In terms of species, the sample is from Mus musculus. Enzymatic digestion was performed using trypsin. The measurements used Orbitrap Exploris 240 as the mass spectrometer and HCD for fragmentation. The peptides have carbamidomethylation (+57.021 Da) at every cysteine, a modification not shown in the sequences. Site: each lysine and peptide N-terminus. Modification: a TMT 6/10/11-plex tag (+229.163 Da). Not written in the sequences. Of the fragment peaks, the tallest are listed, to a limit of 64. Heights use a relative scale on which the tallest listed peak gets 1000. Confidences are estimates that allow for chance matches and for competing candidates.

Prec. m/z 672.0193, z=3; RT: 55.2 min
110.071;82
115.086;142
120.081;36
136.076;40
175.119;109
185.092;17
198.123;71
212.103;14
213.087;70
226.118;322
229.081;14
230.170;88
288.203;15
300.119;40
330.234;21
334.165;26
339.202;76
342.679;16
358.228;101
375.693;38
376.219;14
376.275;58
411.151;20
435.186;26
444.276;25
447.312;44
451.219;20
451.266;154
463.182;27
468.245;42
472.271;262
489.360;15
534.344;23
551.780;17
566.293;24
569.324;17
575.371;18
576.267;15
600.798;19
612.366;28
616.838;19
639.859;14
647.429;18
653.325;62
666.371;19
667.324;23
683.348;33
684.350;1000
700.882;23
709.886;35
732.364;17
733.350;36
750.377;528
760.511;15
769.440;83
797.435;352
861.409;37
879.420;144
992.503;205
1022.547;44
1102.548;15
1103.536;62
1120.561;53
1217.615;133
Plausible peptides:
1) QNPDIPQLEPSDYLR (99%)
Monoisotopic mass: 2013.0370 Da
Error: -0.5 ppm
Taxon: Mus musculus
Observed mass: 2013.036 Da
Order not shown by the fragments: none
Matched peaks: 175.119 is y(1), 288.203 is y(2), 451.266 is y(3), 566.293 is y(4), 653.325 is y(5), 750.377 is y(6), 375.693 is y(6)^2+, 879.420 is y(7), 992.503 is y(8), 1120.561 is y(9), 1217.615 is y(10), 358.228 is b(1), 472.271 is b(2), 569.324 is b(3), 684.350 is b(4), 797.435 is b(5), 1022.547 is b(7), 732.364 is y(6)-H2O, 733.350 is y(6)-NH3, 861.409 is y(7)-H2O, 1102.548 is y(9)-H2O, 1103.536 is y(9)-NH3, 551.780 is y(9)-H2O^2+, 600.798 is y(10)-NH3^2+, 667.324 is b(4)-NH3, 330.234 is a(1), 444.276 is a(2), 769.440 is a(5), 185.092 is internal PS, 198.123 is internal PQ-CO, 212.103 is internal NP, 213.087 is internal PD, 226.118 is internal PQ, 300.119 is internal PSD, 339.202 is internal IPQ, 463.182 is internal PSDY, 468.245 is internal PQLE, 576.267 is internal PSDYL, 136.076 is Y immonium, 230.170 is cleaved tag